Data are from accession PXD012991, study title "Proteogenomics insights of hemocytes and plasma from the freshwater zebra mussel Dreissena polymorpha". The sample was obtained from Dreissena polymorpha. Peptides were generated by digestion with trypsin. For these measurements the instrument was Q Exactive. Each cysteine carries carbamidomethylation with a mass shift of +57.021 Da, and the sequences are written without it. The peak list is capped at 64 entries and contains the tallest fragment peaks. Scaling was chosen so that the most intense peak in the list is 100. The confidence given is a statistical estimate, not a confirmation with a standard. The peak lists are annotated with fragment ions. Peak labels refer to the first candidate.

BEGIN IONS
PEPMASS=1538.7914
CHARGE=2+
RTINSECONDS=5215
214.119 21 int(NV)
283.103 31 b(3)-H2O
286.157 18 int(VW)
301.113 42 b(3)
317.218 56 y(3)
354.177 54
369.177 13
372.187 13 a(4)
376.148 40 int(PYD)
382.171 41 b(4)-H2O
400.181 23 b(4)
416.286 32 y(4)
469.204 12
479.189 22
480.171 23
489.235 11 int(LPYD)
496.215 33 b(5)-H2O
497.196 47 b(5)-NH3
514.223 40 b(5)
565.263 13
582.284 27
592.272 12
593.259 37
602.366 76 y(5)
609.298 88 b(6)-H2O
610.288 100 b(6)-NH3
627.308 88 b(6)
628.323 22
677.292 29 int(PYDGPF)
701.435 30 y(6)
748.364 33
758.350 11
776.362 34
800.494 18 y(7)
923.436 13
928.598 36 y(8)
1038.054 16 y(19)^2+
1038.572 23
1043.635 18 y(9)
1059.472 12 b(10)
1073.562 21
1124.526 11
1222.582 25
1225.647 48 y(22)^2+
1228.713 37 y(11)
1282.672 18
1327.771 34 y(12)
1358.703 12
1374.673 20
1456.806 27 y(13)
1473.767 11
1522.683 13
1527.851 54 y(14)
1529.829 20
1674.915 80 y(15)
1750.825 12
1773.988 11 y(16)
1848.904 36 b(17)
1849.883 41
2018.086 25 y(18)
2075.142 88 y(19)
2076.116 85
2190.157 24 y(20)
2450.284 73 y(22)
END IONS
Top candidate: EGNVNLPYDGPFVFAEVNADKVVWVLGK (firm, 99%)
PTMs: none
Molecular formula: C144H214N34O41
Calculated mass: 3075.5706 Da
Precursor error: -0.8 ppm
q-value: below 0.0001
From protein: Transglutaminase-like domain-containing protein (DPMN_169876, A0A9D4DXB5)
Measured neutral mass: 3075.568 Da